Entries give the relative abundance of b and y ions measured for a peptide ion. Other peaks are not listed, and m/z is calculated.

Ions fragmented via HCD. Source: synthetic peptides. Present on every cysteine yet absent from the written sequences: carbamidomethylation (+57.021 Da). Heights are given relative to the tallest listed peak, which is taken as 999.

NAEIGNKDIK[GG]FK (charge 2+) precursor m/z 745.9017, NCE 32
(147.113, 200) [y(1)], (186.087, 480) [b(2)]
(294.181, 280) [y(2)], (315.130, 999) [b(3)]
(428.214, 110) [b(4)], (536.319, 240) [y(3)]
(588.840, 230) [y(9)++], (649.403, 230) [y(4)]
(653.362, 180) [y(10)++], (688.880, 280) [y(11)++]
(764.430, 190) [y(5)], (842.400, 110) [b(8)]
(892.525, 220) [y(6)], (955.484, 110) [b(9)]
(1006.568, 150) [y(7)], (1063.589, 889) [y(8)]
(1176.674, 420) [y(9)], (1197.622, 150) [b(10)]
(1305.716, 100) [y(10)]

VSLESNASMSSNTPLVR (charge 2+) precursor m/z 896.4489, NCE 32
(175.119, 220) [y(1)], (187.108, 90) [b(2)]
(274.187, 30) [y(2)], (300.192, 60) [b(3)]
(429.234, 70) [b(4)], (484.324, 490) [y(4)]
(516.266, 20) [b(5)], (585.372, 100) [y(5)]
(630.309, 30) [b(6)], (699.415, 90) [y(6)]
(701.346, 110) [b(7)], (786.447, 300) [y(7)]
(873.479, 739) [y(8)], (1004.519, 500) [y(9)]
(1091.551, 999) [y(10)], (1162.589, 440) [y(11)]
(1276.631, 270) [y(12)], (1363.663, 430) [y(13)]
(1492.706, 110) [y(14)]

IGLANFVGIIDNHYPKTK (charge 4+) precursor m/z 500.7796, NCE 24
(171.113, 20) [b(2)], (429.235, 30) [y(11)+++]
(462.258, 20) [y(12)+++], (469.277, 50) [b(5)]
(473.308, 20) [y(4)], (501.754, 30) [y(8)++]
(558.296, 110) [y(9)++], (610.668, 10) [y(16)+++]
(614.838, 40) [y(10)++], (616.345, 170) [b(6)]
(629.676, 20) [y(17)+++], (643.349, 999) [y(11)++]
(692.883, 80) [y(12)++], (766.417, 10) [y(13)++]
(772.435, 10) [b(8)], (823.438, 20) [y(14)++]
(858.957, 20) [y(15)++]

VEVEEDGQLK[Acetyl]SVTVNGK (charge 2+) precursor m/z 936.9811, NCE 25
(204.134, 260) [y(2)], (229.118, 629) [b(2)]
(318.177, 809) [y(3)], (328.187, 300) [b(3)]
(417.246, 300) [y(4)], (457.229, 120) [b(4)]
(518.293, 839) [y(5)], (586.272, 100) [b(5)]
(617.362, 130) [y(6)], (701.299, 120) [b(6)]
(704.394, 999) [y(7)], (773.391, 240) [y(14)++]
(822.926, 300) [y(15)++], (874.499, 739) [y(8)]
(886.379, 320) [b(8)], (987.583, 509) [y(9)]
(999.463, 310) [b(9)], (1115.642, 80) [y(10)]
(1169.568, 330) [b(10)], (1172.663, 549) [y(11)]
(1287.690, 549) [y(12)], (1416.733, 390) [y(13)]
(1545.776, 290) [y(14)]

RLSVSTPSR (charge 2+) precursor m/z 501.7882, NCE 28
(175.119, 869) [y(1)], (270.192, 60) [b(2)]
(357.224, 50) [b(3)], (359.204, 150) [y(3)]
(371.216, 50) [b(7)++], (456.293, 120) [b(4)]
(460.251, 110) [y(4)], (543.325, 140) [b(5)]
(547.283, 150) [y(5)], (644.373, 999) [b(6)]
(646.352, 110) [y(6)], (733.384, 410) [y(7)]
(828.457, 799) [b(8)], (846.468, 789) [y(8)]

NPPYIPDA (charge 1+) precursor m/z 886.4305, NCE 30
(212.103, 250) [b(2)], (302.135, 380) [y(3)]
(309.156, 200) [b(3)], (415.219, 100) [y(4)]
(472.219, 659) [b(4)], (585.303, 999) [b(5)]
(772.388, 340) [y(7)]

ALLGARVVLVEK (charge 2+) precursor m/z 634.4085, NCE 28
(147.113, 440) [y(1)], (185.128, 190) [b(2)]
(276.155, 490) [y(2)], (298.213, 40) [b(3)]
(341.224, 20) [b(7)++], (355.234, 20) [b(4)]
(375.224, 230) [y(3)], (390.758, 60) [b(8)++]
(447.300, 90) [b(9)++], (485.806, 40) [y(9)++]
(488.308, 150) [y(4)], (496.834, 40) [b(10)++]
(542.348, 230) [y(10)++], (561.356, 20) [b(11)++]
(582.372, 30) [b(6)], (587.376, 40) [y(5)]
(598.890, 110) [y(11)++], (681.441, 70) [b(7)]
(686.445, 20) [y(6)], (780.509, 310) [b(8)]
(842.546, 20) [y(7)], (893.593, 689) [b(9)]
(913.583, 30) [y(8)], (970.604, 220) [y(9)]
(992.661, 999) [b(10)], (1083.688, 200) [y(10)]
(1121.704, 739) [b(11)]

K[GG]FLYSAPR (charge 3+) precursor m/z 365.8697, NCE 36
(136.589, 30) [y(2)++], (175.119, 330) [y(1)]
(272.172, 380) [y(2)], (343.209, 180) [y(3)]
(390.214, 100) [b(2)], (430.241, 999) [y(4)]
(503.298, 210) [b(3)], (593.304, 500) [y(5)]
(706.388, 50) [y(6)], (853.457, 20) [y(7)]